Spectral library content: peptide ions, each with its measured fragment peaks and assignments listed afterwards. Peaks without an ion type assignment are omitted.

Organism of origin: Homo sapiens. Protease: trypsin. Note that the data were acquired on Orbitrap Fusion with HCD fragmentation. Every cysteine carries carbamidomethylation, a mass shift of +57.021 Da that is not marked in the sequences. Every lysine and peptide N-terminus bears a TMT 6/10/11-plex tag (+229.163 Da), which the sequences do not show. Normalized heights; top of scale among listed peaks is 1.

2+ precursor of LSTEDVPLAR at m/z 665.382
158.0922 0.093 "y1-NH3",
175.1186 0.579 "y1",
183.1487 0.120 "internal PL-CO",
197.1279 0.033 "internal VP",
211.1439 0.105 "internal PL",
229.1290 0.084 "y2-NH3",
230.1697 0.938 "cleaved tag",
246.1573 0.057 "y2",
282.1804 0.058 "internal PLA",
315.2593 0.160 "a1",
342.2124 0.030 "y3-NH3",
343.2534 0.205 "b1",
430.2873 0.094 "b2",
433.1550 0.038 "internal STED",
439.2660 0.206 "y4-NH3",
456.2921 0.213 "y4",
531.3359 0.056 "b3",
538.3342 0.054 "y5-NH3",
555.3601 0.801 "y5",
632.3825 0.034 "a4",
656.3749 0.029 "prec-H2O^2",
660.3746 0.088 "b4",
670.3840 0.091 "y6",
775.4025 1.000 "b5",
799.4351 0.035 "y7",
846.4804 0.051 "a6",
874.4705 0.332 "b6",
900.4761 0.050 "y8",
987.5084 0.234 "y9",
1084.6019 0.047 "b8"
Confidence: 0.99

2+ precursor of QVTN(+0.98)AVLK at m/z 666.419
230.1696 1.000 "cleaved tag",
330.2344 0.174 "y4^2",
358.2278 0.358 "b1",
376.2750 0.260 "y1",
429.3009 0.062 "a2",
457.2945 0.161 "b2",
489.3584 0.174 "y2",
588.4215 0.096 "y3",
657.9051 0.041 "prec-NH3^2",
659.4644 0.457 "y4",
673.3698 0.415 "b4",
744.4099 0.097 "b5",
774.4921 0.121 "y5",
843.4689 0.073 "b6",
875.5400 0.112 "y6"
Confidence: 0.99

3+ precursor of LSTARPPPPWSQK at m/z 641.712
230.1696 1.000 "cleaved tag",
315.2572 0.079 "a1",
343.2531 0.089 "b1",
376.2748 0.327 "y1",
379.7410 0.071 "b5^2",
419.7532 0.138 "b6-NH3^2",
430.2872 0.070 "b2",
486.2771 0.165 "y6^2",
487.3074 0.057 "y2-NH3",
504.3319 0.053 "y2",
525.3190 0.059 "b8^2",
531.3372 0.099 "b3",
534.8068 0.068 "y7^2",
583.3311 0.080 "y8^2",
591.3655 0.120 "y3",
602.3674 0.070 "b4",
741.4427 0.223 "b5-NH3",
758.4796 0.080 "b5",
777.4480 0.064 "y4",
790.9382 0.097 "y12^2",
857.4605 0.059 "y5-NH3",
874.4958 0.220 "y5",
971.5486 0.220 "y6",
1068.6053 0.086 "y7",
1165.6505 0.144 "y8"
Confidence: 0.99

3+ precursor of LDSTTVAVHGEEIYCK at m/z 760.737
136.0753 0.122 "imm Y",
230.1698 1.000 "cleaved tag",
324.1277 0.068 "internal HGE",
343.2542 0.080 "b1",
376.2752 0.283 "y1",
458.2811 0.098 "b2",
536.3050 0.214 "y2",
605.8334 0.062 "b10^2",
632.8087 0.093 "y8^2",
670.3532 0.109 "b11^2",
699.3680 0.331 "y3",
729.4040 0.163 "b5-H2O",
734.8746 0.077 "b12^2",
747.4077 0.312 "b5",
812.4539 0.158 "y4",
818.4742 0.058 "a6",
828.4688 0.126 "b6-H2O",
846.4782 0.260 "b6",
917.5137 0.581 "b7",
941.4888 0.091 "y5",
1016.5837 0.269 "b8",
1070.5315 0.077 "y6",
1127.5583 0.316 "y7",
1264.6161 0.112 "y8",
1363.6743 0.079 "y9"
Confidence: 0.99

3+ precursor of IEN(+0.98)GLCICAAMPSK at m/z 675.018
133.0425 0.432 "imm C(cam)",
230.1696 0.501 "cleaved tag",
272.1671 0.069 "y3-NH3^2",
280.6839 0.170 "y3^2",
303.1131 0.071 "internal CAA",
343.2545 0.065 "b1",
376.2745 0.426 "y1",
444.3028 0.080 "a2",
463.3063 0.232 "y2",
472.2955 0.106 "b2",
560.3587 1.000 "y3",
587.3212 0.196 "b3",
644.3455 0.191 "b4",
691.3992 0.148 "y4",
729.4296 0.087 "a5",
757.4263 0.524 "b5",
762.4435 0.082 "y5",
889.4641 0.089 "a6",
917.4572 0.441 "b6",
1030.5461 0.161 "b7"
Confidence: 0.99

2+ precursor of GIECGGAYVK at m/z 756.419
133.0424 0.085 "imm C(cam)",
136.0753 0.463 "imm Y",
230.1695 1.000 "cleaved tag",
287.1906 0.220 "b1",
372.2798 0.128 "a2",
376.2751 0.478 "y1",
400.2762 0.141 "b2",
475.3409 0.088 "y2",
529.3169 0.112 "b3",
638.4048 0.071 "y3",
689.3427 0.059 "b4",
803.3853 0.083 "b6",
823.4786 0.063 "y6",
846.4296 0.059 "a7",
874.4235 0.169 "b7",
983.5248 0.124 "y7",
1009.4916 0.069 "a8",
1037.4951 0.192 "b8",
1112.5455 0.064 "y8",
1136.5676 0.092 "b9"
Confidence: 0.99